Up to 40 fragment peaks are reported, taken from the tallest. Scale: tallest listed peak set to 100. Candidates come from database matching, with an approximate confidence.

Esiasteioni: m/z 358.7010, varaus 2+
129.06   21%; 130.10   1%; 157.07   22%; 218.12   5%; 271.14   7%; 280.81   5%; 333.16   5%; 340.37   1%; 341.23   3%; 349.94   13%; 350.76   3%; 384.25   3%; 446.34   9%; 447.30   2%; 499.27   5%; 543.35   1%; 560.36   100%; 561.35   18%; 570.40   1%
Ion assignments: 560.36 y5+, 157.07 b2+, 129.06 a2+ or y1-H2O+, 561.35 y5+ isotope, 349.94 precursor-H2O++, 446.34 y4+, 271.14 b3+, 280.81 y5++, 218.12 y2+, 333.16 y3+, 499.27 b5+, 384.25 b4+, 447.30 y4+ isotope, 570.40 b6+
Top hit: GVNIDAK
Match confidence: confident, 99%
Modified residues: none
Monoisotopic mass: 715.3865 Da
Precursor error: +1.4 ppm
Matched intensity: 96%
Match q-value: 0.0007
Protein: Ferrous iron transport protein B (feoB2, Q180B7)
Position in protein: 120-126
Protein's organism: Clostridioides difficile
Measured neutral mass: 715.387 Da
Residues the ladder does not order: G1-V2

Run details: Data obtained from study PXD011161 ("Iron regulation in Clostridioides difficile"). Species sampled: Clostridioides difficile 050-P50-2011. Sample details: material: cells (cytoplasmic proteome); genotype: wild type; treatment: high iron; dose: 15 µM iron; time: exponential growth phase; medium: Clostridium difficile minimal medium (CDMM). Enzymatic digestion was performed using trypsin. The mass spectrometer used was LTQ Orbitrap Elite, with CID as the fragmentation method. The fragment scans are low resolution (about ±0.5 m/z).